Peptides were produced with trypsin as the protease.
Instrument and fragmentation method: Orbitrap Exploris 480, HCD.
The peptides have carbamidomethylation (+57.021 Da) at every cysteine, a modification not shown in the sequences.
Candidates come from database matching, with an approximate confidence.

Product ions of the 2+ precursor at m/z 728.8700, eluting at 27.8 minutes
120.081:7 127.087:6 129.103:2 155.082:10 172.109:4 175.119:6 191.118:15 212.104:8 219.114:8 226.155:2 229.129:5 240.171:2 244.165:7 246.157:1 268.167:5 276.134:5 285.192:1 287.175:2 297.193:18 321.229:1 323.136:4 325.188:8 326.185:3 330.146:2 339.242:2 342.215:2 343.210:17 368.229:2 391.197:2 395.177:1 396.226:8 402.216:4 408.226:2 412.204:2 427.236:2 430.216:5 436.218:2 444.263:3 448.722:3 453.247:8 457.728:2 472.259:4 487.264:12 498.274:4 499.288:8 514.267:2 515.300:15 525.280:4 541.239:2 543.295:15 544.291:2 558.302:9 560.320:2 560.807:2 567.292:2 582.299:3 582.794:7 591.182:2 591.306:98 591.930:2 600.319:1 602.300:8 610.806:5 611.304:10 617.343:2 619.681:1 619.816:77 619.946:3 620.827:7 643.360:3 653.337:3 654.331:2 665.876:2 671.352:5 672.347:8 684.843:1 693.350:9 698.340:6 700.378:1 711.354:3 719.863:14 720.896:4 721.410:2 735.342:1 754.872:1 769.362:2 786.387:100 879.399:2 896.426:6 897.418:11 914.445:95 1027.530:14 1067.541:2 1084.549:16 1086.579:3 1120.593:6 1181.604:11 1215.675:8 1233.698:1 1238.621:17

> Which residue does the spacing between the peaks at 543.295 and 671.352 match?
Gap of 128.057 observed, consistent with residue mass 128.059 for glutamine (Q).

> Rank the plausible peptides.
1. AFGPGLQGGNAGSPAR: firm

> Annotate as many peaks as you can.
mz,ion
120.08,imm(F)
127.09,internal GP-CO
155.08,internal GP
175.12,y1
191.12,a2
212.10,internal GPG
219.11,b2
229.13,y2-NH3
246.16,y2
268.17,internal PGL
276.13,b3
325.19,internal GPGL
326.19,y3-NH3
343.21,y3
396.23,internal PGLQ
412.20,b5-H2O
448.72,y10-H2O(2+)
453.25,internal PGLQG
457.73,y10(2+)
487.26,y5
514.27,y11(2+)
515.30,a6
525.28,b6-H2O
543.30,b6
558.30,y6
582.30,y13-H2O(2+)
582.79,y13-NH3(2+)
591.31,y13(2+)
610.81,y14-H2O(2+)
611.30,y14-NH3(2+)
619.82,y14(2+)
643.36,a7
653.34,b7-H2O
654.33,b7-NH3
671.35,b7
672.35,y7
684.84,y15-NH3(2+)
693.35,y15(2+)
711.35,b8-NH3
719.86,precursor-H2O(2+)
769.36,y9-NH3
786.39,y9
896.43,y10-H2O
897.42,y10-NH3
914.45,y10
1027.53,y11
1084.55,y12
1181.60,y13
1238.62,y14

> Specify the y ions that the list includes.
y1, y2, y3, y5, y6, y7, y9, y10, y11, y12, y13, y14 and y15.

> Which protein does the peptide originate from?
Filamin-A (Flna, Q8BTM8), residues 1072 to 1087.

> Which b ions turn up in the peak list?
b2, b3, b6 and b7.

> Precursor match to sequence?
Computed m/z 728.8682, giving +2.5 ppm error.